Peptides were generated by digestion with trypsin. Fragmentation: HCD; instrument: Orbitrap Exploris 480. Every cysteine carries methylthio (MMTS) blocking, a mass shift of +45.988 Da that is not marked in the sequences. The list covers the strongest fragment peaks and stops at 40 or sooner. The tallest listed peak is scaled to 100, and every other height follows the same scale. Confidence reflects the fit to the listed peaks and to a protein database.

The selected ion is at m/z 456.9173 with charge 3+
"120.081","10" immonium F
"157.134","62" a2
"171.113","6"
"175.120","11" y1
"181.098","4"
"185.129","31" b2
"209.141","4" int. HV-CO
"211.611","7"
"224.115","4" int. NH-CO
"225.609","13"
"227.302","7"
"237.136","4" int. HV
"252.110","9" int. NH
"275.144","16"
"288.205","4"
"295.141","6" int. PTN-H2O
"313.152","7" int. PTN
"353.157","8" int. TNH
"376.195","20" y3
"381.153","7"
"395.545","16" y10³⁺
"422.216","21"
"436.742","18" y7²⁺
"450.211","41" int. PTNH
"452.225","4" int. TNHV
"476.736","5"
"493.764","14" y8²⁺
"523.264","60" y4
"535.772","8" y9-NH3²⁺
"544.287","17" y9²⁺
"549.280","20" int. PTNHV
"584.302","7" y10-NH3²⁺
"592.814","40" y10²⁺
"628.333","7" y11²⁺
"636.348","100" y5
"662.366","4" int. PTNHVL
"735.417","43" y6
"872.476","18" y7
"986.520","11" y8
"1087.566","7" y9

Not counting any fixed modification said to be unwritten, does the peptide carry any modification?
Nope.

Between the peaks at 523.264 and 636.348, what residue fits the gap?
Subtraction gives 113.084, which matches the residue mass of leucine or isoleucine (L/I) (113.084).

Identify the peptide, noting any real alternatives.
LAPTNHVLFSNR
Estimated probability: 99%